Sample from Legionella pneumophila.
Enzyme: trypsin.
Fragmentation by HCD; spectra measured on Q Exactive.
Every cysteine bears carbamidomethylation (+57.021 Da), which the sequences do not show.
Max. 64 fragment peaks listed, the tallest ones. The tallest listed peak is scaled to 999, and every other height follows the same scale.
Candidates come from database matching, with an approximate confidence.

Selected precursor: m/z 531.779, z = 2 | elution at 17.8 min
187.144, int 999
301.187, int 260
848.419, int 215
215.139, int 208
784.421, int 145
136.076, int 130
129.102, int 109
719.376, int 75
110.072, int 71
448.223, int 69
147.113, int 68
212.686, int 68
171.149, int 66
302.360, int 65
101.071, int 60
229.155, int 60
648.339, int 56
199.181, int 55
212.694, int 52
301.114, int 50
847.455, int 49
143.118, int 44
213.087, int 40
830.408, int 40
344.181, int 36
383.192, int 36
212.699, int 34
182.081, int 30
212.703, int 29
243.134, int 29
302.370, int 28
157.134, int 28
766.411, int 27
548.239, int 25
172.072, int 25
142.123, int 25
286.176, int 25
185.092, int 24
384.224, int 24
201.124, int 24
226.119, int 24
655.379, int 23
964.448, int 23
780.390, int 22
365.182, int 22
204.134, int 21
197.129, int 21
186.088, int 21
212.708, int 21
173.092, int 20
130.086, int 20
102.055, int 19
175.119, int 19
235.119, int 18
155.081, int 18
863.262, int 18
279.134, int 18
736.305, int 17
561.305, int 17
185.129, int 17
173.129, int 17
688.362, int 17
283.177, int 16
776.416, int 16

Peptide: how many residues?
Length: 10 residues.

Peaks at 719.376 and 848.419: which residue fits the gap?
Delta = 129.043; match: glutamate (E) (residue mass 129.043).

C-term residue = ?
Lysine, symbol K.

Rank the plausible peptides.
TIEASIM[+15.9949]PGK
Assignment confidence: 99%
Other possibilities: nothing close

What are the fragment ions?
102.055 imm. E, 129.102 y1-18, 130.086 y1-17, 147.113 y1, 155.081 int PG, 173.129 int SI-28, 187.144 a2, 197.129 b2-18, 201.124 int SI, 204.134 y2, 215.139 b2, 243.134 int IE, 283.177 y3-18, 301.187 y3, 344.181 b3, 384.224 y4-64, 448.223 y4, 561.305 y5, 648.339 y6, 655.379 y7-64, 719.376 y7, 784.421 y8-64, 830.408 y8-18, 848.419 y8

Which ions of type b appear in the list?
b2 and b3.